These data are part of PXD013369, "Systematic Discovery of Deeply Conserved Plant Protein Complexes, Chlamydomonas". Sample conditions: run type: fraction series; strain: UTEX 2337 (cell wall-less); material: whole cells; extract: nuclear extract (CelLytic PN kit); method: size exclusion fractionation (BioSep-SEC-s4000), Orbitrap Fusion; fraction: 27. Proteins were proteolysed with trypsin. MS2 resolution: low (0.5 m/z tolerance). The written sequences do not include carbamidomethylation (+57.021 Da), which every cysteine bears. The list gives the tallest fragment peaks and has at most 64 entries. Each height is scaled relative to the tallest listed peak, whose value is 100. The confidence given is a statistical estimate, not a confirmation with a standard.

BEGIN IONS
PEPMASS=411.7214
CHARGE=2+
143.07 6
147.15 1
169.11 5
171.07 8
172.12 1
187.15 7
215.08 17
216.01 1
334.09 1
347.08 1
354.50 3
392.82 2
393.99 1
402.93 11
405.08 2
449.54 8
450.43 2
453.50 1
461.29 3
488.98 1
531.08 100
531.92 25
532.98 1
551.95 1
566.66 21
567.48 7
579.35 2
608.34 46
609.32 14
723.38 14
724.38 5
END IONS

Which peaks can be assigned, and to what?
147.15 (y1); 461.29 (y4); 608.34 (y5); 723.38 (y6); 215.08 (b2); 187.15 (a2); 402.93 (parent-H2O^2); 609.32 (y5 isotope); 724.38 (y6 isotope)

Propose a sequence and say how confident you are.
{"VDFNSLK": "confident, 99%"}